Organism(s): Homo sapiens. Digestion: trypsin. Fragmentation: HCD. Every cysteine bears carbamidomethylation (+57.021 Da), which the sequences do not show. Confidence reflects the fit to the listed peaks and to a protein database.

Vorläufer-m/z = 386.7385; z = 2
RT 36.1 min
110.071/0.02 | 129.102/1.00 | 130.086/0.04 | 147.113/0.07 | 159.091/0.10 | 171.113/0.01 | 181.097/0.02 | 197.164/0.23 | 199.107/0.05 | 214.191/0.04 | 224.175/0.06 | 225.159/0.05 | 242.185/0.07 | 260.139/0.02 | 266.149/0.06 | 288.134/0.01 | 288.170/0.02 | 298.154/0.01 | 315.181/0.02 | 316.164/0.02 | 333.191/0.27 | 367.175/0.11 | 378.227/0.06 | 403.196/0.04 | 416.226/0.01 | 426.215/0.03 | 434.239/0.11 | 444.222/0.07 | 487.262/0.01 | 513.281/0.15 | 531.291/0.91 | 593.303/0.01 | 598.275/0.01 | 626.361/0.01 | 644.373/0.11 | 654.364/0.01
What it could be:
1) KIPTWK | 99%
Mods: none
Molecular formula: C38H61N9O8
Matched intensity: 85%
Taxon: Homo sapiens
Assigned peaks: y(1) at 147.113; y(2) at 333.191; y(3) at 434.239; y(4) at 531.291; y(4)++ at 266.149; y(5) at 644.373; b(2) at 242.185; b(5) at 626.361; y(1)-H2O at 129.102; y(1)-NH3 at 130.086; y(2)-H2O at 315.181; y(2)-NH3 at 316.164; y(3)-H2O at 416.226; y(4)-H2O at 513.281; b(2)-H2O at 224.175; b(2)-NH3 at 225.159; a(2) at 214.191; parent-NH3++ at 378.227; internal-PT-CO at 171.113; internal-PT-H2O at 181.097; internal-PT at 199.107; internal-TW-CO at 260.139; internal-TW at 288.134; immonium W at 159.091